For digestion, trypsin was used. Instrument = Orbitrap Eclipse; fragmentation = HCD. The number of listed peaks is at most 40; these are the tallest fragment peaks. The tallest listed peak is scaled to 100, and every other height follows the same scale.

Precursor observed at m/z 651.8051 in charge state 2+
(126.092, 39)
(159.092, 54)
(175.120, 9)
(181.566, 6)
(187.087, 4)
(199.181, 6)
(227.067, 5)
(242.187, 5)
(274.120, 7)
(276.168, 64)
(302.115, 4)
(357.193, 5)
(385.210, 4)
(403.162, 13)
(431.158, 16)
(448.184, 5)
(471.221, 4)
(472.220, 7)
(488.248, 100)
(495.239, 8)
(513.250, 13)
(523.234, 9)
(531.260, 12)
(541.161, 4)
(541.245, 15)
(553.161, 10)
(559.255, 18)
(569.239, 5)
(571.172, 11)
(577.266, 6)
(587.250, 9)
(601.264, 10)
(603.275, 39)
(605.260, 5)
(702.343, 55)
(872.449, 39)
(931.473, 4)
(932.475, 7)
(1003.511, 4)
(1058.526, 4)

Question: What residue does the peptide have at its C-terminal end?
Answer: R (arginine).

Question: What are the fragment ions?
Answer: 126.092 (imm(K(ac)-NH3)); 159.092 (imm(W)); 175.120 (y1); 227.067 (b2-H2O); 274.120 (DW-CO internal); 276.168 (y2); 302.115 (DW internal); 357.193 (WK(ac) internal); 385.210 (K(ac)VD internal); 403.162 (a3); 431.158 (b3); 471.221 (y4-NH3); 472.220 (DWK(ac) internal); 488.248 (y4); 601.264 (b4); 603.275 (y5); 702.343 (y6); 872.449 (y7); 1058.526 (y8)

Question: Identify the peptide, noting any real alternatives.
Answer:
1. (ac)-SDWK(ac)VDPDTR, probability 0.99

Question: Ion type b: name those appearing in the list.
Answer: b3 and b4.

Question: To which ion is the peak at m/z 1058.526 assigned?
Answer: That's y8 at m/z 1058.526, in other words the last 8 residues (WKVDPDTR), charge 1+.

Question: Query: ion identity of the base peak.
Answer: Peak at m/z 488.248, assigned y4: the last 4 residues (PDTR), charge 1+.